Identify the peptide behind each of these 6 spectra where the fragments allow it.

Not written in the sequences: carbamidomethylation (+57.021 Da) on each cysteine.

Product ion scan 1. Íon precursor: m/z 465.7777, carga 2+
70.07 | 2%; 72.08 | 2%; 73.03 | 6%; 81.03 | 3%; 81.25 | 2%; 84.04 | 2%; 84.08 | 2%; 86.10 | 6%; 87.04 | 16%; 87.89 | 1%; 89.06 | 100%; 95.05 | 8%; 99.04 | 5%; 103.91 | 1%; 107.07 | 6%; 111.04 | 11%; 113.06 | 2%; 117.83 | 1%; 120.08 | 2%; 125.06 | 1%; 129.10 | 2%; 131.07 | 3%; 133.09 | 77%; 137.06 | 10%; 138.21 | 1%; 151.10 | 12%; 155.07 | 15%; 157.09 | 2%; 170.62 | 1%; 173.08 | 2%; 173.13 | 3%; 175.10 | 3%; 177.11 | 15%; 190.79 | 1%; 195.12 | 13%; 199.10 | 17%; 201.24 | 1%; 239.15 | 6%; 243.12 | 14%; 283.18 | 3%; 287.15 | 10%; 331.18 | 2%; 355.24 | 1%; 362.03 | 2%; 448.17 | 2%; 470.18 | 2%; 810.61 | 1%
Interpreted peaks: none
Top candidate: not identified

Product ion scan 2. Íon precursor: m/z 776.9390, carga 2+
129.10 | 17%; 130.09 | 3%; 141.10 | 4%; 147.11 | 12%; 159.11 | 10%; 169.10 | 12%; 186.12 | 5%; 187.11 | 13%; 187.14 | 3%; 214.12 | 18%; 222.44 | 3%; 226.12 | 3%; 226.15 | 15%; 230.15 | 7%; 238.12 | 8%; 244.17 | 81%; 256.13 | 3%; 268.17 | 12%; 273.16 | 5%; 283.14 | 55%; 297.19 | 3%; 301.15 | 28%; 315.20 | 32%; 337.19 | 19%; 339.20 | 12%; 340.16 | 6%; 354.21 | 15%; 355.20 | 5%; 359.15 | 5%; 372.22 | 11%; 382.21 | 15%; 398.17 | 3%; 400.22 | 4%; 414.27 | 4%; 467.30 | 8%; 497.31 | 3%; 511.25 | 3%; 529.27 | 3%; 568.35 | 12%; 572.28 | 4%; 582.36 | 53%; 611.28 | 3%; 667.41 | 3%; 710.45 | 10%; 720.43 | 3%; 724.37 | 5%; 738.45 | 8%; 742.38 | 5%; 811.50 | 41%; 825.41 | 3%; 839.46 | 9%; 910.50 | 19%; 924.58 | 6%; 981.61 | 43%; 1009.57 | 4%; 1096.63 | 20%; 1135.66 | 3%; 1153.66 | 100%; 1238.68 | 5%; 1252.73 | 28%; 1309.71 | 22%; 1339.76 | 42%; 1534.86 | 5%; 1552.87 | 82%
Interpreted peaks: none
Top candidate: unidentified

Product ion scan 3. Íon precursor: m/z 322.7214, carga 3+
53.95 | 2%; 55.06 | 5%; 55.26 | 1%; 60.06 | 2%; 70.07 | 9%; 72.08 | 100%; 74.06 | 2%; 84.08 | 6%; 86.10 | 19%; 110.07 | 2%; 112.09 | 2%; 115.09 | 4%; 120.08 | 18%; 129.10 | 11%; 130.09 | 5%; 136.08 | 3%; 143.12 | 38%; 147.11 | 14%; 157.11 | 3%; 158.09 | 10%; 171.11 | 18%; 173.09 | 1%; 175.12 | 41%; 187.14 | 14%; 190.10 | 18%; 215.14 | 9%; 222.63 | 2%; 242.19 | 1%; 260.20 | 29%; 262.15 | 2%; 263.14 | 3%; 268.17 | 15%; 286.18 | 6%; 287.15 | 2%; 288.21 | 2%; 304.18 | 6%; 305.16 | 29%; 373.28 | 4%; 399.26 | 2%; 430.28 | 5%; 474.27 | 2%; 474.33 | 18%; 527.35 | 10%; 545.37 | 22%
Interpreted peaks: none
Top candidate: no peptide assigned

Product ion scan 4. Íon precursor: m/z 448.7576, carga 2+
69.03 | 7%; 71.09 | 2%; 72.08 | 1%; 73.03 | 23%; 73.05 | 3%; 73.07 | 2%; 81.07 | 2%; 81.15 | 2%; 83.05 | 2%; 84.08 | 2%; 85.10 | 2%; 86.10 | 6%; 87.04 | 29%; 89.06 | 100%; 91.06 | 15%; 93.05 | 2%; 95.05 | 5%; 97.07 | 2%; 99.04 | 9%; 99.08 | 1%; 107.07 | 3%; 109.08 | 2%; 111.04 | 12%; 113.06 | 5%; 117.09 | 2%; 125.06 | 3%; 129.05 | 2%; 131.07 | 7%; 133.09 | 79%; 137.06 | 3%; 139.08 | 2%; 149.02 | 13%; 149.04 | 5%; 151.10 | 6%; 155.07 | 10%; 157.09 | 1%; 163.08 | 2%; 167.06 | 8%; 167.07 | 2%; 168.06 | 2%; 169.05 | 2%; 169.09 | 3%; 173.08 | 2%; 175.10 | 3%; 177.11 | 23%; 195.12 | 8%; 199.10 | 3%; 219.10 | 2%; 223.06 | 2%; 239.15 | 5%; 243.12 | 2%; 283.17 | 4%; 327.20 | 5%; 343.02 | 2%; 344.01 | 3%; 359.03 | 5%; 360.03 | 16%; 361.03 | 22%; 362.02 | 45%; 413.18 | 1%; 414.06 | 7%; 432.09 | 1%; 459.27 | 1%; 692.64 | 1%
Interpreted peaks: none
Top candidate: no peptide assigned

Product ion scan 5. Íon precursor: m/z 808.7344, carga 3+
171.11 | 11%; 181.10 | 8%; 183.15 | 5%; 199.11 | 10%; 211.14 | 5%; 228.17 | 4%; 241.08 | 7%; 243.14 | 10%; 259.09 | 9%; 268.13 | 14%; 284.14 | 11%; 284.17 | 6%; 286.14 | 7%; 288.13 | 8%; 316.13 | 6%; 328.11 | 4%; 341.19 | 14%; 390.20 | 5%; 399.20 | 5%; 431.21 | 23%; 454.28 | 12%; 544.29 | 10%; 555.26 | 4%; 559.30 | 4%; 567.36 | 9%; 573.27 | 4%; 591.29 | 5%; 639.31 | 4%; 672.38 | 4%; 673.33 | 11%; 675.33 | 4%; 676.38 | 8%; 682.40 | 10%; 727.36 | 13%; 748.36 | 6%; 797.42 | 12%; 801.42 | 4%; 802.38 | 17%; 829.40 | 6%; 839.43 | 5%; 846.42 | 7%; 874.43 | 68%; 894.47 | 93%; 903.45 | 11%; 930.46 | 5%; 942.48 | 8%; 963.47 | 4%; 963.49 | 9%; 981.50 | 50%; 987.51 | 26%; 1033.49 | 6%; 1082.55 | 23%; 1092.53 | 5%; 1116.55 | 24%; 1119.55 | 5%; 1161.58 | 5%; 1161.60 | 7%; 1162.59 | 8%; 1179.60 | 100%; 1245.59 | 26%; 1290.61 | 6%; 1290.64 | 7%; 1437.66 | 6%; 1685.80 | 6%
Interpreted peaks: none
Top candidate: not identified

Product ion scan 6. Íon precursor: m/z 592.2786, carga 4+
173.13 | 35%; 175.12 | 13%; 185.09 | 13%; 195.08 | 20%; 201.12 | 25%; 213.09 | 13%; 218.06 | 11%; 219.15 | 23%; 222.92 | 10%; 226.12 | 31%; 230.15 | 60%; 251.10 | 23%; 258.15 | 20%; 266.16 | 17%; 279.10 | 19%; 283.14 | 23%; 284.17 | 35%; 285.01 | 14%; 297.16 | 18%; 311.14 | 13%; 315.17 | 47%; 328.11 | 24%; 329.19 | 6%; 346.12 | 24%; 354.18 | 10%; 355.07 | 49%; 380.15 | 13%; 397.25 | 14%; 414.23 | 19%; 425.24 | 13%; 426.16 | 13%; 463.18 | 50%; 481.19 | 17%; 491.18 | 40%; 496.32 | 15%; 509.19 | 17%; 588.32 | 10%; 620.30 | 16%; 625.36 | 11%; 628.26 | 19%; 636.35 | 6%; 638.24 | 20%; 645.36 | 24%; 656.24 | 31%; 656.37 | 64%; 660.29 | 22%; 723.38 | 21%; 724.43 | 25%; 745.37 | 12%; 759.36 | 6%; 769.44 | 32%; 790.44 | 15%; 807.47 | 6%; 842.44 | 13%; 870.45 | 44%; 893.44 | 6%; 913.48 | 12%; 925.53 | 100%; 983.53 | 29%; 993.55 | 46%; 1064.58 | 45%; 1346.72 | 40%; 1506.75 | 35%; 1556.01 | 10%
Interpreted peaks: none
Top candidate: no peptide assigned

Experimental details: Species sampled: Verticillium dahliae JR2. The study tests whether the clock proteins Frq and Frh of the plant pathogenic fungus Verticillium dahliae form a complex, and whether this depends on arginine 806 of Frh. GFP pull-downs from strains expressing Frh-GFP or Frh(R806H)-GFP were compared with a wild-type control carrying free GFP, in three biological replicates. Digested with trypsin. Measurements were performed with Q Exactive HF as the instrument. Multiply charged fragments may be listed at their singly charged m/z, since the data were charge-deconvoluted.